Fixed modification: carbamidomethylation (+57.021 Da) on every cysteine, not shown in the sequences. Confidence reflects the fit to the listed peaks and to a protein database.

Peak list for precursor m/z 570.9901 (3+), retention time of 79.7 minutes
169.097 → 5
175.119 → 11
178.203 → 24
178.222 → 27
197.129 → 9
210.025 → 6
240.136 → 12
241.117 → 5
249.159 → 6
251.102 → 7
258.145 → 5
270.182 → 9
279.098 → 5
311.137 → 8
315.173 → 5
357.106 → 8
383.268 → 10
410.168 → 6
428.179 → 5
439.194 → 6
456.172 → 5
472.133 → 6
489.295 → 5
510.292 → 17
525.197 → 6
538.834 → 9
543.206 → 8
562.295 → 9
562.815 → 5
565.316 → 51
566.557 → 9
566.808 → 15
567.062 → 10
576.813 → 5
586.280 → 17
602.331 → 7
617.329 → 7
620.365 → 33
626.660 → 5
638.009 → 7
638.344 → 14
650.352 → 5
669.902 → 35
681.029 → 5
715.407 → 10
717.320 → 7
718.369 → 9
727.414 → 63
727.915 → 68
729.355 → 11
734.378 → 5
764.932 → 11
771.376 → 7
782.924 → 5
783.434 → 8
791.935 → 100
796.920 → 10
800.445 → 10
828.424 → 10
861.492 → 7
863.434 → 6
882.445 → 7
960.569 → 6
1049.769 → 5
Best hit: KEDVYVVGTILRYR
Estimated confidence: 0.99
Calculated monoisotopic mass: 1709.9465 Da; Mass error: +1.2 ppm; Bonds covered: 7 of 13; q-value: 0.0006; Neutral mass: 1709.948 Da; Order not fixed by the main ion series: V7-Y13
Ions assigned: {"y1": 175.119, "y8^2": 489.295, "y9^2": 538.834, "y10^2": 620.365, "y11^2": 669.902, "y12^2": 727.414, "y13^2": 791.935, "b2": 258.145, "b6": 734.378, "y7-NH3": 861.492, "y8-NH3": 960.569, "y13-H2O^2": 782.924, "b2-H2O": 240.136, "b2-NH3": 241.117, "parent-NH3^3": 565.316, "y12^2 M+1": 727.915}

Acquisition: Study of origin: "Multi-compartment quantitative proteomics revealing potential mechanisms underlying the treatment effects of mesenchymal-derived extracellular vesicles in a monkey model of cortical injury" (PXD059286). Source species: Macaca mulatta. Sample conditions: material: depleted plasma; health: cortical injury of primary motor cortex; time: 14 days after injury (before second infusion). Digestion enzyme: trypsin. The instrument in this experiment was Orbitrap Fusion Lumos; ions were fragmented by HCD.